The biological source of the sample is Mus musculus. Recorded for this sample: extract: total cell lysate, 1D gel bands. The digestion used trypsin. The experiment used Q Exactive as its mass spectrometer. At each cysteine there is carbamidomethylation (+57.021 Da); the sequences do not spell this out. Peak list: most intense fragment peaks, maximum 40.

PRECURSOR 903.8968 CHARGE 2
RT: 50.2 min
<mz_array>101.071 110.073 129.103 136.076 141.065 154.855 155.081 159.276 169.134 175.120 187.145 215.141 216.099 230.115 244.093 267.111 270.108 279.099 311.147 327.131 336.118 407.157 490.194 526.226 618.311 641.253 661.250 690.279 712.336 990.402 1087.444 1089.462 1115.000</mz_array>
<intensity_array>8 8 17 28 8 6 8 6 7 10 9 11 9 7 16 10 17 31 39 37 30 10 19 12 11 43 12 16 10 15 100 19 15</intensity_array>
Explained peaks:
690.28 → y6+
990.40 → y9+
1087.44 → y10+
279.10 → b2+
336.12 → b3+
407.16 → b4+
267.11 → y2-NH3+
490.19 → b5-H2O+
155.08 → internal PG
187.15 → internal TI-CO
215.14 → internal TI
216.10 → internal DQ-CO
230.12 → internal GAT
244.09 → internal DQ
270.11 → internal PGD
526.23 → internal PGDQGA
101.07 → imm Q
110.07 → imm H
136.08 → imm Y
Best hit: YDGATIVPGDQGADYQH
Match confidence: 0.90
PTMs: none
Elemental formula: C78H111N21O29
Theoretical neutral mass: 1805.7857 Da
Backbone bonds with an ion: 6 of 16
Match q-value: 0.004
Protein match: Coactosin-like protein (Cotl1, Q9CQI6)
Position in protein: 31-47
Species: Mus musculus
Precursor neutral mass: 1805.779 Da
Stretches of unproven order: Y1-D2, T5-V7, G9-Q11, G12-H17